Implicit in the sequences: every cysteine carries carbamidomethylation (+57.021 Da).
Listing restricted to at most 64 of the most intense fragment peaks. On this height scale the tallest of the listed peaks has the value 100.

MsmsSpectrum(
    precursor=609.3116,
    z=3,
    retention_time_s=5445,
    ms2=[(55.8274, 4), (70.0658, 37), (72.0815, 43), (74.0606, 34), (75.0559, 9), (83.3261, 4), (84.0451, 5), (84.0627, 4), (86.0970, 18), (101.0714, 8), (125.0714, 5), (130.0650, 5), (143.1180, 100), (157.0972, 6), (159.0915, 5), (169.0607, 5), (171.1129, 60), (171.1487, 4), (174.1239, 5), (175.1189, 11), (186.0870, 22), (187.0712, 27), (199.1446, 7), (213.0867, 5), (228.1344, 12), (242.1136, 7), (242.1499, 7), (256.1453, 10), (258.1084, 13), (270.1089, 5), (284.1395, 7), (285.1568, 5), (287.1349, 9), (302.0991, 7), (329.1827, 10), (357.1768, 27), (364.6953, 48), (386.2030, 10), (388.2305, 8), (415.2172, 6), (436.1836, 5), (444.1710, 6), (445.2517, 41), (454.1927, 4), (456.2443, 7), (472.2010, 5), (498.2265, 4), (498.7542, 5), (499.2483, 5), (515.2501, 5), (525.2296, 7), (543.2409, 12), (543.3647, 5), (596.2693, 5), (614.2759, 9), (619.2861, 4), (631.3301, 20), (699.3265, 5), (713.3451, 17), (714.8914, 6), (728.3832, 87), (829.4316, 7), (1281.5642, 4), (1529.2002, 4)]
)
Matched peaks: 70.0658 immonium P; 72.0815 immonium V; 74.0606 immonium T; 84.0451 immonium E-H2O; 86.0970 immonium L/I; 101.0714 immonium Q; 143.1180 a2; 157.0972 internal VG; 159.0915 immonium W; 169.0607 internal GE-H2O; 171.1129 b2; 171.1487 internal VV-CO; 175.1189 y1; 186.0870 internal GQ; 187.0712 internal GE; 199.1446 internal VV; 228.1344 b3; 242.1499 internal AAV; 256.1453 internal PW-CO; 258.1084 internal DAA; 284.1395 internal PW; 285.1568 internal VGQ; 287.1349 internal GQT; 302.0991 internal GED; 329.1827 a4; 357.1768 b4; 364.6953 y7(2+); 386.2030 internal VGQT; 388.2305 y4; 415.2172 y8(2+); 445.2517 y5; 454.1927 b5-H2O; 472.2010 b5; 498.7542 y10-H2O(2+); 499.2483 y10-NH3(2+); 525.2296 b6-H2O; 543.2409 b6; 596.2693 b7-H2O; 614.2759 b7; 631.3301 y6; 713.3451 b8; 728.3832 y7; 829.4316 y8
Shortlist:
#1 GLGEDAAVVGQTPWGGGVR, confident, 99%
Chemical formula: C79H124N24O26 | Monoisotopic mass: 1824.9119 Da | Backbone bonds with an ion: 13 of 18 | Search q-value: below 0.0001 | Protein: Extracellular metalloproteinase (CNAG_04735, J9VXZ9) | Protein's organism: Cryptococcus neoformans | Precursor neutral mass: 1824.913 Da

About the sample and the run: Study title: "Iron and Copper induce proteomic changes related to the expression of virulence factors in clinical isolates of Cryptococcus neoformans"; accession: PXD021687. The sample under study is from Cryptococcus neoformans VNI. Sample conditions: strain: clinical isolate 2807 (VNI); material: cytoplasmic protein extract of yeast cells; medium: minimal medium. Enzymatic digestion was performed using trypsin. Spectra were acquired on Q Exactive HF.